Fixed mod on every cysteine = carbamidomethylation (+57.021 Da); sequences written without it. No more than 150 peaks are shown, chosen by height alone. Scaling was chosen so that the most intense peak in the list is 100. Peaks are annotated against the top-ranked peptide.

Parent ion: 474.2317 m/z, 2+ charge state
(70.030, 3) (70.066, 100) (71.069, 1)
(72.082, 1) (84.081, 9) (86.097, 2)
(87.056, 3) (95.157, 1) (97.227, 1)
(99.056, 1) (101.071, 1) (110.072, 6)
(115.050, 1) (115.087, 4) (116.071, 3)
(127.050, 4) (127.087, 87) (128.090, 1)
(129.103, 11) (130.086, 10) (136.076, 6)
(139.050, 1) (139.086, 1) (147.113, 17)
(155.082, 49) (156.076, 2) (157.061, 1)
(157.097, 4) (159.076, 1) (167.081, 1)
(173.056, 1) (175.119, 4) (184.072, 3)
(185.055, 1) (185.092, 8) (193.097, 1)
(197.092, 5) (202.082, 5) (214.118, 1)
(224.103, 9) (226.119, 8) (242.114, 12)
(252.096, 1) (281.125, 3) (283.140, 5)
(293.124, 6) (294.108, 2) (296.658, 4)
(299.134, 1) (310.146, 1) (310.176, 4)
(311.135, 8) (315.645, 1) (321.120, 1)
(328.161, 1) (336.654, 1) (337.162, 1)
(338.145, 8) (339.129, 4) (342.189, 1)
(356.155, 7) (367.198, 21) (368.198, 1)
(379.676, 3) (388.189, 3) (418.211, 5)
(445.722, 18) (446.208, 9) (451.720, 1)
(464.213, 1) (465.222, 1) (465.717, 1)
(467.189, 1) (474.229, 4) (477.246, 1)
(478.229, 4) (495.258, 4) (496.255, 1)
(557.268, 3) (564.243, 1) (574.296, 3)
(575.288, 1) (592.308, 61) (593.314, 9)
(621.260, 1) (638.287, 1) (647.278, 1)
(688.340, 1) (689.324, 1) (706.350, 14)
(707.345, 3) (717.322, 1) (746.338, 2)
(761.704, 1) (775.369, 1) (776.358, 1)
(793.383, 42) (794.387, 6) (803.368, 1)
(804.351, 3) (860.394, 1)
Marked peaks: y1 +K (147.11); y2 +Y (310.18); y3 +G (367.20); y4 +Q (495.26); y5 +P (592.31); y5^2+ (296.66); y6 +N (706.35); y7 +S (793.38); y8^2+ +P (445.72); b2 +GP (155.08); b3 +S (242.11); b4 +N (356.16); b7 +PQG (638.29); y1-18 (129.10); y1-17 (130.09); y4-18 (477.25); y4-17 (478.23); y5-17 (575.29); y6-17 (689.32); y7-18 (775.37); y7-17 (776.36); y7-18^2+ (388.19); b3-18 (224.10); b4-18 (338.15); b4-17 (339.13); b6-17 (564.24); b7-17 (621.26); a2 (127.09); a3 (214.12); a4 (328.16); precursor-18^2+ (465.22); precursor-17^2+ (465.72); precursor^2+ (474.23); int(PS-28) (157.10); int(PS-18) (167.08); int(SN-18) (184.07); int(PS) (185.09); int(SN) (202.08); int(PQ) (226.12); int(PSN-18) (281.13); int(PQG) (283.14); int(PSN) (299.13); P immonium (70.07); K-17 immonium (84.08); N immonium (87.06); Q immonium (101.07); Y immonium (136.08); P immonium 13C (71.07); a2 13C (128.09); y3 13C (368.20); y5 13C (593.31); y7 13C (794.39)
Proposed peptides:
* GPSNPQGYK	secure, 99%
Mods: none
Calculated mass: 946.4508 Da
Precursor mass error: -2.1 ppm
Explained intensity: 84%
Stretches of unproven order: none

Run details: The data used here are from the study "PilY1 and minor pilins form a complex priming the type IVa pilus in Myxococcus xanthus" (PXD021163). Sampled organism(s): Myxococcus xanthus DK 1622. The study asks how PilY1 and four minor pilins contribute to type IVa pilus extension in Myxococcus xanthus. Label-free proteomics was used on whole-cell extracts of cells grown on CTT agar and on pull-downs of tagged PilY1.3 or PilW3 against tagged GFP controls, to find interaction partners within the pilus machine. Sample details: strain: DK1622 derivative. Proteolysis: trypsin. The mass spectrometer used for acquisition was Q Exactive.